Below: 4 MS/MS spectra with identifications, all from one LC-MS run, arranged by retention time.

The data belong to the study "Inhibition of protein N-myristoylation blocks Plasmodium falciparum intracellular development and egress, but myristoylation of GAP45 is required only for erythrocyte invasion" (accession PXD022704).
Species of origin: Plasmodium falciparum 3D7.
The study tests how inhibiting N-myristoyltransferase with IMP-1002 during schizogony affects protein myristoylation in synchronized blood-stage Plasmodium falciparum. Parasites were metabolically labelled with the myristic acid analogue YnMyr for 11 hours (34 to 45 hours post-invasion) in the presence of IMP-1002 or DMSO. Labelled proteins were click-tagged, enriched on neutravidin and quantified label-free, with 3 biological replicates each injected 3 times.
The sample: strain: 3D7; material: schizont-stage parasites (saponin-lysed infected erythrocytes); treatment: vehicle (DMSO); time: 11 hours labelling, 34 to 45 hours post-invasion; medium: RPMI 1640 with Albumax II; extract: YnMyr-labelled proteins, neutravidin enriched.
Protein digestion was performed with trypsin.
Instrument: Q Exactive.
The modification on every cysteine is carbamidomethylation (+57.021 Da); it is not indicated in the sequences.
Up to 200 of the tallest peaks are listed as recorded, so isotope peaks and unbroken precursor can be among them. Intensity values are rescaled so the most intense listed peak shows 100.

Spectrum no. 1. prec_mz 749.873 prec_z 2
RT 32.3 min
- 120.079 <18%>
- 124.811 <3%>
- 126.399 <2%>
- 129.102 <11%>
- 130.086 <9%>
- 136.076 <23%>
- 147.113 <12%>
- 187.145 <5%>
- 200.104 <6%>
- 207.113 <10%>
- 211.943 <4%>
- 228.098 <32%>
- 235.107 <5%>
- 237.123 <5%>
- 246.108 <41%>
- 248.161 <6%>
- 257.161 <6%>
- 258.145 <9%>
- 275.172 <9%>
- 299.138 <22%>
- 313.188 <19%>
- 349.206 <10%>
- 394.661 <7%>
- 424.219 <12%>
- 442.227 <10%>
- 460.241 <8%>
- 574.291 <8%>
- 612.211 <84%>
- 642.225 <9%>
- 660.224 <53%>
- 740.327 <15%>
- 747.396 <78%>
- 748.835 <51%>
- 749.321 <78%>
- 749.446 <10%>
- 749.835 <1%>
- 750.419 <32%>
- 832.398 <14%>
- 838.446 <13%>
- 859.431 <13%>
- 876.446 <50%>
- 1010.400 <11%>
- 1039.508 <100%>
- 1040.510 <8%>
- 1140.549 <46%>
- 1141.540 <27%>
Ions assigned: 147.113 = y1+, 248.161 = y2+, 349.206 = y3+, 747.396 = y7+, 876.446 = y8+, 1039.508 = y9+, 1140.549 = y10+, 246.108 = b3+, 460.241 = b5+, 129.102 = y1-H2O+, 130.086 = y1-NH3+, 574.291 = y5-NH3+, 228.098 = b3-H2O+, 442.227 = b5-H2O+, 136.076 = Imm-Y, 1040.510 = y9+ iso1
Assignment: SGTLTYEGVNQTTK
Confidence in the match: 99%
Not ruled out: n/a
Neutral mass: 1497.731 Da

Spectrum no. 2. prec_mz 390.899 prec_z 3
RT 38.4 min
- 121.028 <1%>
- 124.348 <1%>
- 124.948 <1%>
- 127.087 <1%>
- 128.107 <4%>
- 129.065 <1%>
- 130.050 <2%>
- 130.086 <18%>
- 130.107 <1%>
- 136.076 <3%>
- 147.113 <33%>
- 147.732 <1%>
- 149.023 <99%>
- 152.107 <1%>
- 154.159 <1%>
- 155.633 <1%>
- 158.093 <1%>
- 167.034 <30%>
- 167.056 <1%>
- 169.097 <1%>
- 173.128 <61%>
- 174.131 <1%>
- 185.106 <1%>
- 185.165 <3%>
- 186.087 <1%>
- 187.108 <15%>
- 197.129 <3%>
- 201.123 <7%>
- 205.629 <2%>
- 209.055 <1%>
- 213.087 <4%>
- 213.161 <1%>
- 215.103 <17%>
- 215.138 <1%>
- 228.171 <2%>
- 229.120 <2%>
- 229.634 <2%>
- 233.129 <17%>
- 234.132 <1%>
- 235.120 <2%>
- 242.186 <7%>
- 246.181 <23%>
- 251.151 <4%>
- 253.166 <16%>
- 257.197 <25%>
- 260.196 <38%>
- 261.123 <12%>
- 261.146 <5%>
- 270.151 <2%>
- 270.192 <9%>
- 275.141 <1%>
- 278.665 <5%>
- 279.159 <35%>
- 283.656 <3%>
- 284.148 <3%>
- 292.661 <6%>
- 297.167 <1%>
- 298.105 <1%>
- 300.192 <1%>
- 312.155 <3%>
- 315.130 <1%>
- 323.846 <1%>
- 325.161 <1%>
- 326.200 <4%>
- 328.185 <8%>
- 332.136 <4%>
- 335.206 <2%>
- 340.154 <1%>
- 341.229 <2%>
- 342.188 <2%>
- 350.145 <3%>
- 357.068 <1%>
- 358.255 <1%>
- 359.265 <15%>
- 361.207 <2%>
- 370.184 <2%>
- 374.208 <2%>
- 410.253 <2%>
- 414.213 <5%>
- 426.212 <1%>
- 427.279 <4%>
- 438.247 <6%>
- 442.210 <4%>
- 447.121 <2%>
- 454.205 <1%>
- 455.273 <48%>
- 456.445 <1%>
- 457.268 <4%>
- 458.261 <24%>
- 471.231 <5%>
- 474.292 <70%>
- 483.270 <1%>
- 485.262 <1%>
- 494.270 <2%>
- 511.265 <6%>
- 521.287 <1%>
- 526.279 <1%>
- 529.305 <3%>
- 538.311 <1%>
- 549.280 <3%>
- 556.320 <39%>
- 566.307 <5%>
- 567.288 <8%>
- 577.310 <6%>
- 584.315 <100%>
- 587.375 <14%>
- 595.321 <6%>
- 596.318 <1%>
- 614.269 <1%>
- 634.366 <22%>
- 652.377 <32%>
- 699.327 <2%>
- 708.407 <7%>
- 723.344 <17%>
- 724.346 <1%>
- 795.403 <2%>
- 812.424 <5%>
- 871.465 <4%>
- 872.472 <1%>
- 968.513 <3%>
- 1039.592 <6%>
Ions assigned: 147.113 = y1+, 260.196 = y2+, 359.265 = y3+, 474.292 = y4+, 587.375 = y5+, 529.305 = y9++, 270.192 = b2+, 341.229 = b3+, 455.273 = b4+, 584.315 = b5+, 292.661 = b5++, 812.424 = b7+, 130.086 = y1-NH3+, 242.186 = y2-H2O+, 457.268 = y4-NH3+, 1039.592 = y9-H2O+, 253.166 = b2-NH3+, 127.087 = b2-NH3++, 438.247 = b4-NH3+, 566.307 = b5-H2O+, 567.288 = b5-NH3+, 283.656 = b5-H2O++, 284.148 = b5-NH3++, 795.403 = b7-NH3+, 427.279 = a4+, 556.320 = a5+, 315.130 = internal ANE, 328.185 = internal LDV, 342.188 = internal RAN, 471.231 = internal RANE
Assignment: IRANELDVLK
Confidence in the match: 99%
Not ruled out: n/a
Neutral mass: 1169.675 Da

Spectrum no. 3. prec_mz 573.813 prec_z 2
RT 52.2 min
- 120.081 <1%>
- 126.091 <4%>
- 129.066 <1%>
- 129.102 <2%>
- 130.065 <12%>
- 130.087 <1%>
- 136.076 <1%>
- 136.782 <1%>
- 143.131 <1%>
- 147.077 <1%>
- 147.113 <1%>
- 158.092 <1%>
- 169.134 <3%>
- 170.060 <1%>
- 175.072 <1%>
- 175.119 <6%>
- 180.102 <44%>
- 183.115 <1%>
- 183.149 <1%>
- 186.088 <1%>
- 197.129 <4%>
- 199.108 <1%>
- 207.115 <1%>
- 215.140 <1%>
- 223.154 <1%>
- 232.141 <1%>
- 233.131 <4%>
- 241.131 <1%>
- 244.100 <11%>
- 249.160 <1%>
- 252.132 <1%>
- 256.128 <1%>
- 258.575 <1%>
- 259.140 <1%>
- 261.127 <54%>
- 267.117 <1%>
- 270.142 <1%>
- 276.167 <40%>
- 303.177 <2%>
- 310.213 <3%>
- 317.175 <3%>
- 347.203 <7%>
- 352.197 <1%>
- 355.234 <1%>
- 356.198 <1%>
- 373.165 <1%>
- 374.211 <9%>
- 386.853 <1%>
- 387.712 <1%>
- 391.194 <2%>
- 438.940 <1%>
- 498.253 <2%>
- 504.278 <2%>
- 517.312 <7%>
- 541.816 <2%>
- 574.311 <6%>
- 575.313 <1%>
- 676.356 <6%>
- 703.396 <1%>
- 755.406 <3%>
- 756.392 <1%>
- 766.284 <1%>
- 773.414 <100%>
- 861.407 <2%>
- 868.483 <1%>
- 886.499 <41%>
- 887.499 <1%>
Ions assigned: 175.119 = y1+, 276.167 = y2+, 391.194 = y3+, 504.278 = y4+, 676.356 = y6+, 773.414 = y7+, 886.499 = y8+, 261.127 = b2+, 374.211 = b3+, 158.092 = y1-NH3+, 259.140 = y2-NH3+, 755.406 = y7-H2O+, 756.392 = y7-NH3+, 868.483 = y8-H2O+, 197.129 = b2-CH4SO+, 310.213 = b3-CH4SO+, 356.198 = b3-H2O+, 233.131 = a2+, 541.816 = prec-CH4SO++, 199.108 = internal PT, 498.253 = internal PTAID, 887.499 = y8+ iso1
Assignment: IM[Oxidation]LPTAIDTR
Confidence in the match: 99%
Not ruled out: n/a
Neutral mass: 1145.611 Da

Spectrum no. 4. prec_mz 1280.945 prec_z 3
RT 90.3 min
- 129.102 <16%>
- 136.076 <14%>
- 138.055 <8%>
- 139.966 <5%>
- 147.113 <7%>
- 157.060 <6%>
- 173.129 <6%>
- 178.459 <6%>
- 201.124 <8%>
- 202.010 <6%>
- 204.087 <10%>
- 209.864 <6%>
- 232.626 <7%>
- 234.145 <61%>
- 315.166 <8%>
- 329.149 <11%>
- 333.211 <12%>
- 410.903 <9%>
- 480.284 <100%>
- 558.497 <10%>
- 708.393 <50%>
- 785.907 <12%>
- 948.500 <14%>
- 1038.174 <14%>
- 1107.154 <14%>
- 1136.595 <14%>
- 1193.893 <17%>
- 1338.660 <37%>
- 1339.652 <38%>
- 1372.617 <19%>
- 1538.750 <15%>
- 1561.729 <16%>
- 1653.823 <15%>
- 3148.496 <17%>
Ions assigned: 147.113 = y1+, 234.145 = y2+, 333.211 = y3+, 480.284 = y4+, 708.393 = y6+, 1136.595 = y10+, 1338.660 = y12+, 1538.750 = y14+, 1372.617 = b12+, 129.102 = y1-H2O+, 173.129 = internal LS-CO, 201.124 = internal LS, 315.166 = internal SLN, 136.076 = Imm-Y, 1339.652 = y12+ iso1
Assignment: YKYEGIDLTDSSPNYELSLNSLSDSQNVDIFVSK
Confidence in the match: 90%
Not ruled out: n/a
Neutral mass: 3839.813 Da